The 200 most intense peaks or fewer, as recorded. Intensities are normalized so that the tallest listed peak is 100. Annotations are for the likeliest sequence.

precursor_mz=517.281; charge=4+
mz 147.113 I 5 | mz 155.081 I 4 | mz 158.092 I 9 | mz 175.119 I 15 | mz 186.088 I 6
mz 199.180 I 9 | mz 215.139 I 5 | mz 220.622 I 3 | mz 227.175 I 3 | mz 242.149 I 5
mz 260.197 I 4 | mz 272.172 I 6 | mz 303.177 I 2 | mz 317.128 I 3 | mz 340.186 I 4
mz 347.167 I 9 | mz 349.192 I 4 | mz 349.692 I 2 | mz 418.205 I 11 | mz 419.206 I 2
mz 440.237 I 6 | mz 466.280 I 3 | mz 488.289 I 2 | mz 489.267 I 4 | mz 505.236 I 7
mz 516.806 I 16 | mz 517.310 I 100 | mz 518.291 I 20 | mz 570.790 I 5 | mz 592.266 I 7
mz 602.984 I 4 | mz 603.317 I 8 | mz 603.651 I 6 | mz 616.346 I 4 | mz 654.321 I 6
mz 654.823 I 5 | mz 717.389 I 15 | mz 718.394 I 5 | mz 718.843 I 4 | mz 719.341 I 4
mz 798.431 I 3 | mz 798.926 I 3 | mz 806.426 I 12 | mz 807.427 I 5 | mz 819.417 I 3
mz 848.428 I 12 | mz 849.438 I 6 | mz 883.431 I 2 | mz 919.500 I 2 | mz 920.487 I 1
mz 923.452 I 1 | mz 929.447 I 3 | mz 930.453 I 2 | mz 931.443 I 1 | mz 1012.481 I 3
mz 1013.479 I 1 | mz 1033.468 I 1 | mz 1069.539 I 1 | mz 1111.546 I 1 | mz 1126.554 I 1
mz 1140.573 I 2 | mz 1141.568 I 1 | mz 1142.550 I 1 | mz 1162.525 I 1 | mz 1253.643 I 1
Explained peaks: 158.092: y1-NH3, 175.119: y1, 220.622: y3^2+, 242.149: b2, 303.177: y2, 340.186: y5-H2O^2+, 349.192: y5^2+, 349.692: y5^2+ isotope, 440.237: y3, 570.790: y9^2+, 798.431: y13^2+, 798.926: y13^2+ isotope, 883.431: y7, 1012.481: y8, 1013.479: y8 isotope, 1140.573: y9, 1141.568: y9 isotope, 1253.643: y10
Potential peptides:
#1 LQQTTQLIKEADEKHQR, probability 99%
Elemental formula: C87H148N28O30
Monoisotopic mass: 2065.0916 Da
Intensity explained: 17%
Cleavages seen: 10 of 16
From protein: Gamma-taxilin (Txlng, Q8BHN1)
Organism: Mus musculus

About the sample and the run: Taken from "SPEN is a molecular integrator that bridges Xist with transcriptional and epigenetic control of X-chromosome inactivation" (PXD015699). organism=Mus musculus. Sample details: material: nuclear extract; extract: GFP-trap immunoprecipitate. Digestion of the proteins employed trypsin. Fragmentation by HCD; spectra measured on Q Exactive HF-X.